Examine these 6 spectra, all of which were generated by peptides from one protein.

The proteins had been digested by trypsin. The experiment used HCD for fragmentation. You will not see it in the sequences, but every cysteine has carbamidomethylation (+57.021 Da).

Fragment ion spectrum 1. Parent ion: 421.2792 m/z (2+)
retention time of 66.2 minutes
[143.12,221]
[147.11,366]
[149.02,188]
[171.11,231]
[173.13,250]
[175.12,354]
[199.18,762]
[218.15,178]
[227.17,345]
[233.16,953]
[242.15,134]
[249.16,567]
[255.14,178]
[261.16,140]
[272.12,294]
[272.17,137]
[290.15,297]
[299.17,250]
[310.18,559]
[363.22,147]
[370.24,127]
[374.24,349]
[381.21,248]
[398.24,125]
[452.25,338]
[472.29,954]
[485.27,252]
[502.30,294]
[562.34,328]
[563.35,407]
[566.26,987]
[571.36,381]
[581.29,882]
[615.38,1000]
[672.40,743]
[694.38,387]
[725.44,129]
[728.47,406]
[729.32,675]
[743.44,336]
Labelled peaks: y1 (147.11), y2 (218.15), y4 (374.24), y5 (502.30), y6 (615.38), y7 (728.47), b2 (227.17), y5-NH3 (485.27), a2 (199.18), internal IQG (299.17), internal IQGV (398.24)
Sequences that fit:
1) ILIQGVAK (confidence 0.99)
Probably mixed in: FLEAAYK (2+), giving b2 (261.16), y2 (310.18), y3 (381.21), y4 (452.25), y5 (581.29), y6 (694.38)

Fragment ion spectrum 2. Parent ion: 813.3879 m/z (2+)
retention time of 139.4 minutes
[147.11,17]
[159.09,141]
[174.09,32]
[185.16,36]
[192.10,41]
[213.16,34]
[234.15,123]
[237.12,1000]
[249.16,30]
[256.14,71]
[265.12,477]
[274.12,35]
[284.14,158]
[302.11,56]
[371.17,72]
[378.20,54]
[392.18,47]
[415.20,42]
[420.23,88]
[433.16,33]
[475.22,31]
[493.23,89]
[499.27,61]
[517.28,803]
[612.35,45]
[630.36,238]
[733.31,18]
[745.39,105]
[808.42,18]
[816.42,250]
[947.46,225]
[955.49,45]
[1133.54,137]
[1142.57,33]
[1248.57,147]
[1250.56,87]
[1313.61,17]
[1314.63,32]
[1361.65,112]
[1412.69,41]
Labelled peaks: y1 (147.11), y2 (234.15), y3 (420.23), y4 (517.28), y5 (630.36), y6 (745.39), y7 (816.42), y8 (947.46), y9 (1133.54), y10 (1248.57), y11 (1361.65), b2 (265.12), b3 (378.20), b4 (493.23), y4-H2O (499.27), y5-H2O (612.35), b4-H2O (475.22), a2 (237.12), internal PW-CO (256.14), internal WS (274.12), internal PW (284.14), internal DW (302.11), internal PWS (371.17), internal YLD (392.18), internal LDW (415.20), internal DWM (433.16), immonium W (159.09)
Sequences that fit:
1) TYLDWMADLPWSK (confidence 0.99)

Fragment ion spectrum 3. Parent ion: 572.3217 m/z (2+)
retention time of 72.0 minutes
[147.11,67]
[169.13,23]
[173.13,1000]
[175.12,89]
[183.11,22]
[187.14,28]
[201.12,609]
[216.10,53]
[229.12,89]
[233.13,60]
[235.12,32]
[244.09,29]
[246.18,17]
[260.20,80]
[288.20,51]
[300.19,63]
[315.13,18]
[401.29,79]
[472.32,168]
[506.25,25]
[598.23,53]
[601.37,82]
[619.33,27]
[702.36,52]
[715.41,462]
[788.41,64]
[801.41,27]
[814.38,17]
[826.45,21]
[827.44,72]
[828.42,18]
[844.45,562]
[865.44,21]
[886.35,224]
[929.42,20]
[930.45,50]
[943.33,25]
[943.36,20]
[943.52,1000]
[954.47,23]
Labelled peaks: y1 (175.12), y2 (288.20), y3 (401.29), y4 (472.32), y5 (601.37), y6 (715.41), y7 (844.45), y8 (943.52), b2 (201.12), b3 (300.19), b2-H2O (183.11), a2 (173.13), internal EN-CO (216.10), internal VE (229.12), internal EN (244.09), internal NEA (315.13)
Sequences that fit:
1) TVVENEALIR (confidence 0.99)

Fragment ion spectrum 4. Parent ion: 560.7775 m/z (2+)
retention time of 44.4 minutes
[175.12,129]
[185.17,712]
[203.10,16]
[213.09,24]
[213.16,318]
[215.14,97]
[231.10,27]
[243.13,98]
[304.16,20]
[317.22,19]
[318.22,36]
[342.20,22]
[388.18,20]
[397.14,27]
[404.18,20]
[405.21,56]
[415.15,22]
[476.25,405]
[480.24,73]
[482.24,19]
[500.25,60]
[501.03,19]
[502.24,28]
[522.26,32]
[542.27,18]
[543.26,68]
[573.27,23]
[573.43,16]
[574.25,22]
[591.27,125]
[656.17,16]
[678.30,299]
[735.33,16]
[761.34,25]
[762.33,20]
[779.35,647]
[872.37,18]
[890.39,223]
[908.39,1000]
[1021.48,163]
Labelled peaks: y1 (175.12), y2 (304.16), y3 (405.21), y4 (476.25), y5 (591.27), y6 (678.30), y7 (779.35), y8 (908.39), y9 (1021.48), b2 (213.16), b3 (342.20), y3-NH3 (388.18), y5-NH3 (574.25), y7-H2O (761.34), y7-NH3 (762.33), y8-H2O (890.39), y9-H2O²⁺ (502.24), a2 (185.17), internal ET-CO (203.10), internal ET-H2O (213.09), internal LE-CO (215.14), internal ET (231.10), internal LE (243.13)
Sequences that fit:
1) VLETSDATER (confidence 0.99)

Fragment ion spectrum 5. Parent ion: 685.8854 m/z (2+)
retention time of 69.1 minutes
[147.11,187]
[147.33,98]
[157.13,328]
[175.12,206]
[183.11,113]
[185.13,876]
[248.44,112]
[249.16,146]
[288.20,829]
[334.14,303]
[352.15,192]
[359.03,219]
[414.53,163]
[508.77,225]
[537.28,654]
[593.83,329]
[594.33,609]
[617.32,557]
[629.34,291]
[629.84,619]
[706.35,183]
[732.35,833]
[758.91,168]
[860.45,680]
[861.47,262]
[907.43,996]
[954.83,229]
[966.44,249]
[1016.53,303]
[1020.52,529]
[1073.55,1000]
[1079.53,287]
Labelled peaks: y1 (175.12), y2 (288.20), y5 (617.32), y6 (732.35), y7 (860.45), y9 (1016.53), y9²⁺ (508.77), y10 (1073.55), y10²⁺ (537.28), y11²⁺ (593.83), y12²⁺ (629.34), b2 (185.13), a2 (157.13)
Sequences that fit:
1) IALGGVKDEAEIR (confidence 0.99)
Probably mixed in: TSYINSVNAGSMK (2+), giving y1 (147.11), b3 (352.15), y7 (706.35), y9 (907.43), y10 (1020.52)

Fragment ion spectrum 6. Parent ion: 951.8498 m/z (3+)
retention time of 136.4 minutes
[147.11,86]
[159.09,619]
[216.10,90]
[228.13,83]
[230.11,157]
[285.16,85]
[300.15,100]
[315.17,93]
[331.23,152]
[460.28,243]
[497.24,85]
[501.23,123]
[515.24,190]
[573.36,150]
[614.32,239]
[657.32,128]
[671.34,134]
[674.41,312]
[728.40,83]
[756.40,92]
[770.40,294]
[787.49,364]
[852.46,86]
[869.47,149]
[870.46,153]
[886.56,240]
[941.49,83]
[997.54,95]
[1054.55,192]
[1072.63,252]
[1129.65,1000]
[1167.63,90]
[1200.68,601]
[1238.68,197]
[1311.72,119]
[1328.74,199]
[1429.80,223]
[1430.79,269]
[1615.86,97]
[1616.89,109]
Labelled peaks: y1 (147.11), y3 (331.23), y4 (460.28), y5 (573.36), y6 (674.41), y7 (787.49), y8 (886.56), y10 (1072.63), y11 (1129.65), y12 (1200.68), y13 (1328.74), y14 (1429.80), y15 (1615.86), b3 (300.15), b5 (515.24), b6 (614.32), b7 (671.34), b8 (770.40), b9 (869.47), b10 (997.54), b11 (1054.55), b12 (1167.63), b13 (1238.68), y13-NH3 (1311.72), b5-H2O (497.24), b9-NH3 (852.46), internal SQ (216.10), internal QV (228.13), internal TQ (230.11), internal QVG (285.16), internal SQV (315.17), immonium W (159.09), y14+i (1430.79)
Sequences that fit:
1) IADSQVGVVQGLAWTQAGGEVLTIEALK (confidence 0.99)

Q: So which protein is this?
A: Lon protease 2 (lon2, Q6MGP8, Bdellovibrio bacteriovorus).

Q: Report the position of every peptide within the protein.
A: ILIQGVAK (93-100), TVVENEALIR (128-137), VLETSDATER (188-197), TYLDWMADLPWSK (298-310), IALGGVKDEAEIR (385-397), IADSQVGVVQGLAWTQAGGEVLTIEALK (595-622).

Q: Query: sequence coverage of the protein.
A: 82 of 801 residues, which is 10%.